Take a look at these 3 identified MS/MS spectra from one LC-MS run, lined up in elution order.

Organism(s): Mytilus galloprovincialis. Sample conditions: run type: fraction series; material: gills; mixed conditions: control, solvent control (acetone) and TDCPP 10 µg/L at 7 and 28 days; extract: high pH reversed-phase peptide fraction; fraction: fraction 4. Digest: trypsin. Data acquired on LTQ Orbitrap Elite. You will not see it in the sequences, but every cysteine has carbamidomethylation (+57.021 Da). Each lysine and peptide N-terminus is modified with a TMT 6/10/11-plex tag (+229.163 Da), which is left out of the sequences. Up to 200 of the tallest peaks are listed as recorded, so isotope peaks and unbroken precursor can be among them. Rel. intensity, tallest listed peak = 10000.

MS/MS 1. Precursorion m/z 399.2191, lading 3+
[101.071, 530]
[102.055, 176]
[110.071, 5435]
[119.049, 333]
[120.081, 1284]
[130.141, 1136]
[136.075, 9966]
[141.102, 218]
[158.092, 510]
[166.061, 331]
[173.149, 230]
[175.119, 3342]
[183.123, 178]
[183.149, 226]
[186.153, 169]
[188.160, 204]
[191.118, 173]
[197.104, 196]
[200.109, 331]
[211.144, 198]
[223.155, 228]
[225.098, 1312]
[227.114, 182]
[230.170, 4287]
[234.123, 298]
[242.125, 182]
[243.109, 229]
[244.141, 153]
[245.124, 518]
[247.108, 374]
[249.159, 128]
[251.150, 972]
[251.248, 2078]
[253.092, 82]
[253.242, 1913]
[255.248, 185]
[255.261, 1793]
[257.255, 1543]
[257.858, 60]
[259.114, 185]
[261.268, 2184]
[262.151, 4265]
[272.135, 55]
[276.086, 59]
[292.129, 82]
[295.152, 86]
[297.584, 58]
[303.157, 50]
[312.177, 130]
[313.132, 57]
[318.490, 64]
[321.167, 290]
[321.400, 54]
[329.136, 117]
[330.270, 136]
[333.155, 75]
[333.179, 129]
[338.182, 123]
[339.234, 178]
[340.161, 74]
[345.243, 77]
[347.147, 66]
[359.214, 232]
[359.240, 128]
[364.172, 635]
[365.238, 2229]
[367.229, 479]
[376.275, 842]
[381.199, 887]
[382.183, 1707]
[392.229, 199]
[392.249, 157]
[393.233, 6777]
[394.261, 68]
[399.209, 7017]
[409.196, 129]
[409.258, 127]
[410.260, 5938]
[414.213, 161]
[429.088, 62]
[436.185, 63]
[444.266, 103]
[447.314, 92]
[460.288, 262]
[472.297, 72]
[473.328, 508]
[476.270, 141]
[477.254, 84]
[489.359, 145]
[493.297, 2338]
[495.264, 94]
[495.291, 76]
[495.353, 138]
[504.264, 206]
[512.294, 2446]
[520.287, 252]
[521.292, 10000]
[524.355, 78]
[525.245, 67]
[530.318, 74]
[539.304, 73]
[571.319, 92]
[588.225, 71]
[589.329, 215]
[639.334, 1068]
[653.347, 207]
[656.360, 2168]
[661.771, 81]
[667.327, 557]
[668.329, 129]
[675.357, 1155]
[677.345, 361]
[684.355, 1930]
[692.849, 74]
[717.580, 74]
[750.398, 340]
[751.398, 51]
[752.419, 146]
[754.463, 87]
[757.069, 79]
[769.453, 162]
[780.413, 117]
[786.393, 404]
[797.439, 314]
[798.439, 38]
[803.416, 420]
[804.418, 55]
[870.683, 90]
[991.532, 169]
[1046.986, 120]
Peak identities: 101.071 -> Q immonium; 110.071 -> H immonium; 130.141 -> tag reporter; 136.075 -> Y immonium; 158.092 -> y1-17; 175.119 -> y1; 197.104 -> int(HS-28); 200.109 -> y3^2+; 223.155 -> int(LH-28); 225.098 -> int(HS); 230.170 -> cleaved tag; 244.141 -> y2-18; 245.124 -> y2-17; 251.150 -> int(LH); 262.151 -> y2; 292.129 -> int(QY); 338.182 -> y5^2+; 365.238 -> a1; 381.199 -> y3-18; 382.183 -> y3-17; 393.233 -> b1; 414.213 -> int(YLH); 493.297 -> a2; 495.264 -> y4-17; 504.264 -> b2-17; 512.294 -> y4; 521.292 -> b2; 656.360 -> a3; 667.327 -> b3-17; 668.329 -> b3-17 iso1; 675.357 -> y5; 684.355 -> b3; 780.413 -> b4-17; 786.393 -> y6-17; 797.439 -> b4; 798.439 -> b4 iso1; 803.416 -> y6; 804.418 -> y6 iso1
Peptide matches:
#1 YQYLHSR 99%
Theoretical neutral mass: 1194.6348 Da | Bonds covered: 6 of 6

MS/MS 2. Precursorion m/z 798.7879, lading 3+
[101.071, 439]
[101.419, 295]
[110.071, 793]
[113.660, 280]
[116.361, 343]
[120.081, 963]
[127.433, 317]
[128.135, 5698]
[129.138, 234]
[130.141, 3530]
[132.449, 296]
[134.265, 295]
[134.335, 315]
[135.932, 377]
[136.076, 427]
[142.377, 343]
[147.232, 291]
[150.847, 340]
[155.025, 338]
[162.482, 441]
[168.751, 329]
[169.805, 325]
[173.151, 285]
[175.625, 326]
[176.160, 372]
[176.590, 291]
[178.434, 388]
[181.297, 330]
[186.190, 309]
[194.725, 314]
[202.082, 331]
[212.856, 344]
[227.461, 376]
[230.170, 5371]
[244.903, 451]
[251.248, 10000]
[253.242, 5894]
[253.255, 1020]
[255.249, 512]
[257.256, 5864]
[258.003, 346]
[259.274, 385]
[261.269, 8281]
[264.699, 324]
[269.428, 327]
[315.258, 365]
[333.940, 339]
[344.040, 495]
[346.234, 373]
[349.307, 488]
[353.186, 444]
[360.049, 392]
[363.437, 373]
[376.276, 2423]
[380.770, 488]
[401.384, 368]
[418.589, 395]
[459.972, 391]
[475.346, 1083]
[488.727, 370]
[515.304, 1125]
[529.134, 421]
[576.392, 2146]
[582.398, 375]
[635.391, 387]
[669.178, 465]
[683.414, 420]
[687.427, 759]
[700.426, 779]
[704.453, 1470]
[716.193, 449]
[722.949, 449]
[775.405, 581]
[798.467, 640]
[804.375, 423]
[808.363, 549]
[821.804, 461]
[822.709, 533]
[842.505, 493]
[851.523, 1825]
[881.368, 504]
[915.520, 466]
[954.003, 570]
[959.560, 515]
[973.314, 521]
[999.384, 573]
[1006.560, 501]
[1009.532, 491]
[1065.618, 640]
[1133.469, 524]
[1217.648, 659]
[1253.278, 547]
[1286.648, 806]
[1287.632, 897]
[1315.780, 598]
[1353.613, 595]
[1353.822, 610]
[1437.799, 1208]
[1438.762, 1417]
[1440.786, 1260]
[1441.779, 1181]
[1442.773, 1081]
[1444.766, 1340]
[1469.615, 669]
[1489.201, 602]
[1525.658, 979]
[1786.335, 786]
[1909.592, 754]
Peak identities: 101.071 -> Q immonium; 120.081 -> F immonium; 128.135 -> tag reporter; 129.138 -> tag reporter; 130.141 -> tag reporter; 230.170 -> cleaved tag; 376.276 -> y1; 475.346 -> y2; 576.392 -> y3; 687.427 -> y4-17; 704.453 -> y4; 851.523 -> y5; 959.560 -> b4; 1065.618 -> y7; 1444.766 -> b8
Peptide matches:
#1 KEQDQEIDVFQTVK 90%
Theoretical neutral mass: 2393.3411 Da | Bonds covered: 8 of 13

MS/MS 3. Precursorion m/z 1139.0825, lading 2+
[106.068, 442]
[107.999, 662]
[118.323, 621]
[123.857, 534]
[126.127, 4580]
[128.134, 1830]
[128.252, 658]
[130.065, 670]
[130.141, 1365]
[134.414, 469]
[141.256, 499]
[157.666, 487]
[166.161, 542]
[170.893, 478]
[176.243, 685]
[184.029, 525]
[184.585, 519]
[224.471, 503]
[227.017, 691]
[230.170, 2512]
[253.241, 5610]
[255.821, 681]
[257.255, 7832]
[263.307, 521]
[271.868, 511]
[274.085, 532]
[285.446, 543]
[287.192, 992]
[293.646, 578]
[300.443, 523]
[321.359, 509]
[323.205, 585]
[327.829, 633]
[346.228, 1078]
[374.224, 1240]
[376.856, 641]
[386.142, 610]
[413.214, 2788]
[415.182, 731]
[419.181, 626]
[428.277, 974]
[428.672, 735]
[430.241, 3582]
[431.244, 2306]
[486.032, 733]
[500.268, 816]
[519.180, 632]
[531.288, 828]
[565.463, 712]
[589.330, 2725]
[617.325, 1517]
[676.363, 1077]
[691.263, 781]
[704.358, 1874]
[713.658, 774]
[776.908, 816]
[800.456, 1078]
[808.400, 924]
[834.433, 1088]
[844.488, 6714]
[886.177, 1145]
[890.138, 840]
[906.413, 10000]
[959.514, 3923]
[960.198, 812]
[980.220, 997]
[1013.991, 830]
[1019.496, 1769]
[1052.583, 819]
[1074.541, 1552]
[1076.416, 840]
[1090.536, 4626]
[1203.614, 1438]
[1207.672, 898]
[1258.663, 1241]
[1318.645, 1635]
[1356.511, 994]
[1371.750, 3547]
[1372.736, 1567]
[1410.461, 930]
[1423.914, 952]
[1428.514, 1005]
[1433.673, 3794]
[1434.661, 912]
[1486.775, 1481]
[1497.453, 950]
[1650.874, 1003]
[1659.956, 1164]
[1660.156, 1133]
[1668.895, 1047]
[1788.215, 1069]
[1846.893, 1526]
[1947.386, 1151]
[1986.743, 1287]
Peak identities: 126.127 -> tag reporter; 128.134 -> tag reporter; 130.141 -> tag reporter; 230.170 -> cleaved tag; 287.192 -> b1; 346.228 -> a2; 374.224 -> b2; 413.214 -> y4-17; 415.182 -> int(AIDD); 430.241 -> y4; 531.288 -> y5; 589.330 -> a4; 617.325 -> b4; 676.363 -> a5; 704.358 -> b5; 844.488 -> y8; 906.413 -> b7; 959.514 -> y9; 1019.496 -> b8; 1074.541 -> y10; 1090.536 -> b9; 1203.614 -> b10; 1258.663 -> y12; 1318.645 -> b11; 1371.750 -> y13; 1433.673 -> b12; 1486.775 -> y14
Peptide matches:
#1 GSGWSSDIAIDDISLTPGTR 99%
Theoretical neutral mass: 2276.1487 Da | Bonds covered: 13 of 19